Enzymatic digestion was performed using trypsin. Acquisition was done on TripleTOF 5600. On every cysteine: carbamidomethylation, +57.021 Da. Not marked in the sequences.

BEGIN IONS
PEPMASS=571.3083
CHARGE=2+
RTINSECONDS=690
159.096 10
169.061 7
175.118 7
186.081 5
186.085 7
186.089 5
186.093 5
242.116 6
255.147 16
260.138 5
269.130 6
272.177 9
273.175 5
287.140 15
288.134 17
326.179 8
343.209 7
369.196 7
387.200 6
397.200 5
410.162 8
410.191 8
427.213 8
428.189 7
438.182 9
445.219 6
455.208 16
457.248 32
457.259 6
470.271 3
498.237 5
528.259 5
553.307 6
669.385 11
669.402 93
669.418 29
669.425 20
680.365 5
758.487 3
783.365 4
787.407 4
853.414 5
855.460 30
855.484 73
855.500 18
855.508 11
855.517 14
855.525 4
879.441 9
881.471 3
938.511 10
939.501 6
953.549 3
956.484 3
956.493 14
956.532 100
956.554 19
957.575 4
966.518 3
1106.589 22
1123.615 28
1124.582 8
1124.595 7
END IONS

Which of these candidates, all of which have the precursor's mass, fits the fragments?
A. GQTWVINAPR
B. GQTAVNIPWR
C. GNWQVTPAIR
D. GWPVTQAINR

Which one? A, GQTWVINAPR. b and y ions matched in the spectrum: 9 for A, 6 for B, 2 for C and 1 for D.

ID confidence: 99%
Peak assignments: b2-NH3 = 169.061 | y1 = 175.118 | b2 = 186.089 | y2-NH3 = 255.147 | int(TW-CO) = 260.138 | y2 = 272.177 | b3 = 287.140 | int(TW) = 288.134 | y3-NH3 = 326.179 | y3 = 343.209 | int(TWV) = 387.200 | b4-H2O = 455.208 | y4 = 457.248 | y5-NH3 = 553.307 | y6 = 669.402 | b8-NH3 = 853.414 | y7 = 855.484 | y8-H2O = 938.511 | y8-NH3 = 939.501 | y8 = 956.532